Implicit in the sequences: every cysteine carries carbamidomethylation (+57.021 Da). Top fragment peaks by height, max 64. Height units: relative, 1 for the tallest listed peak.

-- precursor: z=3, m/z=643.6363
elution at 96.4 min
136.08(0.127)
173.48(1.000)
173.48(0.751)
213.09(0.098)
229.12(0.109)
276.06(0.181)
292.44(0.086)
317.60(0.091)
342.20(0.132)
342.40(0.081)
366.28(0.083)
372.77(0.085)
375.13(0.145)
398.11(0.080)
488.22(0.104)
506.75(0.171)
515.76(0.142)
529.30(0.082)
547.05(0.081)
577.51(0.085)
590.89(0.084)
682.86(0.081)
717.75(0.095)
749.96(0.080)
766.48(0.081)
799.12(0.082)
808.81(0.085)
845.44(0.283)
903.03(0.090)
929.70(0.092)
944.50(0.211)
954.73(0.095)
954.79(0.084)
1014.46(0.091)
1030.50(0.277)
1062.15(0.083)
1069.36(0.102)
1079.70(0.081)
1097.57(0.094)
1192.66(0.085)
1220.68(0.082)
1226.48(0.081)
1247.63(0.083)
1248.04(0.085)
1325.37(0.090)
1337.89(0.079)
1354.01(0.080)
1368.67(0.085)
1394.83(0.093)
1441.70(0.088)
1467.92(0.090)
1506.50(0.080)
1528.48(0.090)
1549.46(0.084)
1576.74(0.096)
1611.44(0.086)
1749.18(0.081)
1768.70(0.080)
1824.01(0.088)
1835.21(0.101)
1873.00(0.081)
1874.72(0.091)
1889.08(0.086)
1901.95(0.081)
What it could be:
#1 DCVLFYTPDTEELAQK (high)
Mods: only the fixed ones
Elemental formula: C85H129N19O30S
Calculated mass: 1927.8873 Da
Matched intensity: 14%
Bond coverage: 4 of 15
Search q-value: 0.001
Source protein: ribose-phosphate diphosphokinase (CHLRE_09g394550v5, A0A2K3DD97)
Organism: Chlamydomonas reinhardtii
Precursor neutral mass: 1927.887 Da
Order not fixed by the main ion series: D1-C2, F5-T7, P8-K16
Fragment ions: Y immonium 136.08; b2 276.06; b3 375.13; b4 488.22; y9-H2O++ 506.75; y9++ 515.76; y9 1030.50

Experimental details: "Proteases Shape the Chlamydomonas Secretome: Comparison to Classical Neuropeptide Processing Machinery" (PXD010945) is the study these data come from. The biological material was derived from Chlamydomonas reinhardtii. The sample: material: soluble secretome of mating gametes; extract: SDS-PAGE gel slice, tryptic digest. Cleaved with trypsin. Spectra from Orbitrap Fusion, fragmentation method HCD.